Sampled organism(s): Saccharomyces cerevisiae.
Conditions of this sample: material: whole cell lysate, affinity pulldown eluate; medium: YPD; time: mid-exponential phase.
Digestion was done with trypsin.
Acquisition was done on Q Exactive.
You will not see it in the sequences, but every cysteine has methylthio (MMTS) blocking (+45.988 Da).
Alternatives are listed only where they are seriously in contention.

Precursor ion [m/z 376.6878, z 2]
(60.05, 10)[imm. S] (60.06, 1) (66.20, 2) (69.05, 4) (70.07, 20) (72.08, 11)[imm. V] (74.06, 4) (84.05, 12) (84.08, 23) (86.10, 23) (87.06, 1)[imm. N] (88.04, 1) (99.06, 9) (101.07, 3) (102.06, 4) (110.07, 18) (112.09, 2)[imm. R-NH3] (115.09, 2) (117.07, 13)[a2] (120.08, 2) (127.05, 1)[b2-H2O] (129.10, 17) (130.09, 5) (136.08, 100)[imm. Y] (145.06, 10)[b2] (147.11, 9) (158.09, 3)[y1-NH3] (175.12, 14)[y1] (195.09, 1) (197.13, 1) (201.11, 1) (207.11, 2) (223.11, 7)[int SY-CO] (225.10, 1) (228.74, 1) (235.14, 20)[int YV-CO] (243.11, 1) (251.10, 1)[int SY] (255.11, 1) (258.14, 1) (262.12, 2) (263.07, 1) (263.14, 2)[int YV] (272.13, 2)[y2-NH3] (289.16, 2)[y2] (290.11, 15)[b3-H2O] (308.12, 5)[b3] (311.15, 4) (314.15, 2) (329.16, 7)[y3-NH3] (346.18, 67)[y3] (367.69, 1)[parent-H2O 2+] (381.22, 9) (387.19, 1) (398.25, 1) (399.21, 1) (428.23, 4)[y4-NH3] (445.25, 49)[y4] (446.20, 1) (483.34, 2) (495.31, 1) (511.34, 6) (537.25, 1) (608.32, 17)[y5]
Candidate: GSYVGNR 0.99
Mods: none
Formula: C31H49N11O11
Calculated mass: 751.3613 Da
Precursor error: -0.3 ppm
Matched intensity: 64%
Bond coverage: 5 of 6
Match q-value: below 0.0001